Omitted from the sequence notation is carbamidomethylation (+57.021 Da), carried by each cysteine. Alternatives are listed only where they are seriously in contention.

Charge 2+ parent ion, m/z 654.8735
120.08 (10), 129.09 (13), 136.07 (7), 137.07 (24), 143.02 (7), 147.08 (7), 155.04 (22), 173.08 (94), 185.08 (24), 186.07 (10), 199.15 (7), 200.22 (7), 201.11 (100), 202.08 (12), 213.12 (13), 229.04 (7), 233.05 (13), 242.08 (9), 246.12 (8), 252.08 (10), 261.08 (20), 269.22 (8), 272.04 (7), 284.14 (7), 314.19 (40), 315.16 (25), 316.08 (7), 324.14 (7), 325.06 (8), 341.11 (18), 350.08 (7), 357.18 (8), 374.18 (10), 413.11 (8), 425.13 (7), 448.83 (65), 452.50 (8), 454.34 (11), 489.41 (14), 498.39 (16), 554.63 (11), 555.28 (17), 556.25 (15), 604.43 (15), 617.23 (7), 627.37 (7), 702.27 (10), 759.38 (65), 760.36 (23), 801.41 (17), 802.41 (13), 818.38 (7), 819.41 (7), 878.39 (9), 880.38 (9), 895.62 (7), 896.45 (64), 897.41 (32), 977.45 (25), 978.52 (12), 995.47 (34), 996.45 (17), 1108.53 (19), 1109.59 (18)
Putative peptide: TVIVHGFTLGEK(+8.01)
ID confidence: 0.99
PTMs: a heavy SILAC label on K12
Formula: C54[13C]6H97N13[15N]2O17
Matched intensity: 66%
Taxon: Homo sapiens
Neutral mass: 1307.732 Da
Order taken from the database: none
Peak assignments: {"201.11": "b2", "173.08": "a2", "448.83": "y8++", "759.38": "y7", "896.45": "y8", "314.19": "b3", "995.47": "y9", "897.41": "y8 isotope", "977.45": "y9-H2O", "137.07": "y1-H2O", "760.36": "y7 isotope", "155.04": "y1", "1108.53": "y10", "341.11": "y3", "555.28": "y5", "996.45": "y9 isotope", "498.39": "y9++", "604.43": "y11++", "489.41": "y9-H2O++", "454.34": "y4", "120.08": "immonium F", "702.27": "y6", "878.39": "y8-H2O", "413.11": "b4", "324.14": "y3-NH3", "284.14": "y2"}

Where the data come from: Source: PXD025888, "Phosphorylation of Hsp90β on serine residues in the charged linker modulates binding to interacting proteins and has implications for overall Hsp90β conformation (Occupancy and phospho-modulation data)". Species: Homo sapiens. Run on Orbitrap Fusion. Fragments were measured at unit resolution, so match them within 0.5 m/z.